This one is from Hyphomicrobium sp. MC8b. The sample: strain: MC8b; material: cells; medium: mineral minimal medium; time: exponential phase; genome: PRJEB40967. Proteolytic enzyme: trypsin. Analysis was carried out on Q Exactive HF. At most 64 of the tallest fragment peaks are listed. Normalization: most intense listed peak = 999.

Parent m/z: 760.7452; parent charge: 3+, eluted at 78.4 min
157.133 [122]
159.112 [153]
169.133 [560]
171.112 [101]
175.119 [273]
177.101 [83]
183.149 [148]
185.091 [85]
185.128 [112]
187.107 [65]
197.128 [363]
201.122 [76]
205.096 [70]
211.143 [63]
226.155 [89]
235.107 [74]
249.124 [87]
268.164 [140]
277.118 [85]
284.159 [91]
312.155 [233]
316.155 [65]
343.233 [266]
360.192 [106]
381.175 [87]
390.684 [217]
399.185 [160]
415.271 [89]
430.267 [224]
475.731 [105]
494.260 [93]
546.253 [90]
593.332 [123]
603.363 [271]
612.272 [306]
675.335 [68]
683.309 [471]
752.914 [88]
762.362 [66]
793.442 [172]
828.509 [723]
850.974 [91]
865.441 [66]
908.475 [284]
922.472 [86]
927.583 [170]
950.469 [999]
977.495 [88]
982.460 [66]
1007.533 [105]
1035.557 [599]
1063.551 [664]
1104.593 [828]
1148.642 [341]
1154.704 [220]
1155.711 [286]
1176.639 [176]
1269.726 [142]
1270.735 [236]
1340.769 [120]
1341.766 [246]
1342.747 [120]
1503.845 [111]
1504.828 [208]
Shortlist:
  NRPEDAPIGLIPVDSLYSPVK, 0.99
Formula: C103H166N26O32 | Theoretical neutral mass: 2279.2161 Da | Bond coverage: 13 of 20 | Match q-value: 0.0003 | Measured neutral mass: 2279.214 Da
Peak identities:
157.133 [122] ?
159.112 [153] ?
169.133 [560] ?
171.112 [101] ?
175.119 [273] ?
177.101 [83] ?
183.149 [148] ?
185.091 [85] ?
185.128 [112] ?
187.107 [65] ?
197.128 [363] ?
201.122 [76] ?
205.096 [70] ?
211.143 [63] ?
226.155 [89] ?
235.107 [74] ?
249.124 [87] b(4)^2
268.164 [140] internal PIG
277.118 [85] ?
284.159 [91] internal SPV
312.155 [233] internal PVD
316.155 [65] ?
343.233 [266] y(3)
360.192 [106] ?
381.175 [87] ?
390.684 [217] b(7)^2
399.185 [160] internal PVDS
415.271 [89] ?
430.267 [224] y(4)
475.731 [105] b(9)^2
494.260 [93] ?
546.253 [90] ?
593.332 [123] y(5)
603.363 [271] ?
612.272 [306] b(5)
675.335 [68] internal PVDSLY
683.309 [471] b(6)
752.914 [88] ?
762.362 [66] ?
793.442 [172] y(7)
828.509 [723] ?
850.974 [91] ?
865.441 [66] ?
908.475 [284] y(8)
922.472 [86] a(9)
927.583 [170] ?
950.469 [999] b(9)
977.495 [88] ?
982.460 [66] ?
1007.533 [105] y(9)
1035.557 [599] a(10)
1063.551 [664] b(10)
1104.593 [828] y(10)
1148.642 [341] a(11)
1154.704 [220] ?
1155.711 [286] ?
1176.639 [176] b(11)
1269.726 [142] ?
1270.735 [236] ?
1340.769 [120] ?
1341.766 [246] ?
1342.747 [120] ?
1503.845 [111] ?
1504.828 [208] ?